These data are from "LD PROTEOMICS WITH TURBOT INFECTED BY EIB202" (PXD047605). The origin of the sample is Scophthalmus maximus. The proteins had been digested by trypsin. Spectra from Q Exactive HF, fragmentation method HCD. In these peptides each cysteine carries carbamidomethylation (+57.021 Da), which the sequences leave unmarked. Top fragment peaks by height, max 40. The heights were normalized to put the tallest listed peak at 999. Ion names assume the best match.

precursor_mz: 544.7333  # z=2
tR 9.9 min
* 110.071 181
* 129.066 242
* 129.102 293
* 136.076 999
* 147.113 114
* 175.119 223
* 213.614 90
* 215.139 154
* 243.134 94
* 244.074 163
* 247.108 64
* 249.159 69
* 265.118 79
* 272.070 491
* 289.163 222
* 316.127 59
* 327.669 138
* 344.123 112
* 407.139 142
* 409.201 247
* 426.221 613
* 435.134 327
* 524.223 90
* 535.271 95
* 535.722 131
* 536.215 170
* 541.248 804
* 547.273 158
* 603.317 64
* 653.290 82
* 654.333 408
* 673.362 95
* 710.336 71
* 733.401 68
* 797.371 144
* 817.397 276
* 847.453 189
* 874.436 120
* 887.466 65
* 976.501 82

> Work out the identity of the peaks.
175.119 y1; 289.163 y2; 426.221 y3; 541.248 y4; 654.333 y5; 327.669 y5++; 817.397 y6; 409.201 y6++; 272.070 b2; 435.134 b3; 524.223 y4-NH3; 244.074 a2; 407.139 a3; 535.722 parent-H2O++; 536.215 parent-NH3++; 110.071 immonium H; 136.076 immonium Y

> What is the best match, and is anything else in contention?
(-17.03)-QCYLDHNR
Assignment confidence: 99%

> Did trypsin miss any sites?
Zero.

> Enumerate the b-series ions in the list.
b2 and b3.